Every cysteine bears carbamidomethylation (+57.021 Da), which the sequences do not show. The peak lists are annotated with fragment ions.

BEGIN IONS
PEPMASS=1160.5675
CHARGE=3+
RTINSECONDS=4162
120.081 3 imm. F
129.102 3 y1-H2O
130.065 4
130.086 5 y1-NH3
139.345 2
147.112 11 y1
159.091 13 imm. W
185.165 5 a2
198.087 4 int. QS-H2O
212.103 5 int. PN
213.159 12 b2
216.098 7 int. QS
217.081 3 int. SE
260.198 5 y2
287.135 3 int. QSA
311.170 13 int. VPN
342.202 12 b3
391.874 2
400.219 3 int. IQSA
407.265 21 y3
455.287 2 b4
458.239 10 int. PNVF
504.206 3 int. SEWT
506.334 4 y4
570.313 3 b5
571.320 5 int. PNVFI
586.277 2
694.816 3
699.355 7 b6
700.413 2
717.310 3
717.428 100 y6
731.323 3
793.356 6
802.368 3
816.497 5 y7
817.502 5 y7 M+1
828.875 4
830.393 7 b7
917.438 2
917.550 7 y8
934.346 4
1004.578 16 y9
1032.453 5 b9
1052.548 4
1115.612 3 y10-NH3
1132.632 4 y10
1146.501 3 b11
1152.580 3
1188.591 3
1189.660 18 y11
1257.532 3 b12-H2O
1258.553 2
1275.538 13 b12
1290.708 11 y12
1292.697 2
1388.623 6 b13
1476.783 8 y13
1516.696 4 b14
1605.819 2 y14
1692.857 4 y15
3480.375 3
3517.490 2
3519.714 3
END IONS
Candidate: VLELDEMSDGGEIQSALSEWTGQSTVPNVFIK (confidence 0.99)
Modifications: none
Theoretical neutral mass: 3478.6814 Da
Explained intensity: 86%
Bond coverage: 25 of 31
Observed mass: 3478.681 Da
Order taken from the database: V1-L2, S8-D9, S15-L17, P27-N28

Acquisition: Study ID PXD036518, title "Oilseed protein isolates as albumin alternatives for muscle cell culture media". Experimental condition: organism: Brassica napus; material: rapeseed protein isolate; extract: alkaline extraction, acid precipitation, soluble at pH 7.2, ultrafiltration 3 kDa. Proteins were digested with trypsin. How were the spectra acquired? On Orbitrap Exploris 480, using HCD.